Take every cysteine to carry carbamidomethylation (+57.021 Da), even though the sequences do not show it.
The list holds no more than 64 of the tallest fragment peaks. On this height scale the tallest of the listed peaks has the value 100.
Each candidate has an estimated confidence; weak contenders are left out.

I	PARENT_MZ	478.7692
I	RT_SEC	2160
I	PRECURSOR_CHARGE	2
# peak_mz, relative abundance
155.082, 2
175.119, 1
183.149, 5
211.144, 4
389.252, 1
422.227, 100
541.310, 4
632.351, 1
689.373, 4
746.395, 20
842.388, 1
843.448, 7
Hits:
  LPGGGWTLR: 99%
Modified residues: none | Formula: C44H69N13O11 | Error: -0.1 ppm | Precursor neutral mass: 955.524 Da | Order not fixed by the main ion series: G5-W6, T7-L8
Ion assignments: 175.119 y1 +R, 389.252 y3 +TL, 632.351 y5 +GW, 689.373 y6 +G, 746.395 y7 +G, 843.448 y8 +P, 422.227 y8++, 211.144 b2 +LP, 183.149 a2, 155.082 int PG

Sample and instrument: Sample details: run type: standard. Fragment ions were generated by HCD. Sample: chemically synthesised peptides.